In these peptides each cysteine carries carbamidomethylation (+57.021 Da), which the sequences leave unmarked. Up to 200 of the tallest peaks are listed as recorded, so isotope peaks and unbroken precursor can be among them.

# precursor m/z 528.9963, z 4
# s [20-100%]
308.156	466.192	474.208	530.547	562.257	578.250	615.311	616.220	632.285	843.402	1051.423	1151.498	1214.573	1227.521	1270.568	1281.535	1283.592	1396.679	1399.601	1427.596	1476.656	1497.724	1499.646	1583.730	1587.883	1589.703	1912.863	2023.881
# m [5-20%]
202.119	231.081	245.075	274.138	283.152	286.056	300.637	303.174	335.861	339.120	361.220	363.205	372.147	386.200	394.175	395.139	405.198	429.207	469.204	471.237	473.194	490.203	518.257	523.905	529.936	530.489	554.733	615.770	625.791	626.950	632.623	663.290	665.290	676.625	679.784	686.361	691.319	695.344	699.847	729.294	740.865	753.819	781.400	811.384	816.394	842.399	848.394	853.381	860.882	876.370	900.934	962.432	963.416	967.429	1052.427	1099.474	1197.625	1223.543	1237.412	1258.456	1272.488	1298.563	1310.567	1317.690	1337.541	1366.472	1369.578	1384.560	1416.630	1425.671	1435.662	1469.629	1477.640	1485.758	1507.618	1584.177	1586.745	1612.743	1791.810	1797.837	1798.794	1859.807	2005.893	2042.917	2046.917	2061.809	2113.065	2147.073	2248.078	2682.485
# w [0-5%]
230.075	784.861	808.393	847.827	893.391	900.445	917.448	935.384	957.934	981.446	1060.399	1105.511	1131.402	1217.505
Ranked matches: unassigned
Precursor neutral mass: 2111.956 Da

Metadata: This sample is of Homo sapiens origin. The sample: strain: Caco-2; material: cells. Digestion of the proteins employed trypsin. Measurements were performed with Q Exactive as the instrument. The peak lists were processed by MaxQuant, which moves fragments of known charge to their 1+ m/z.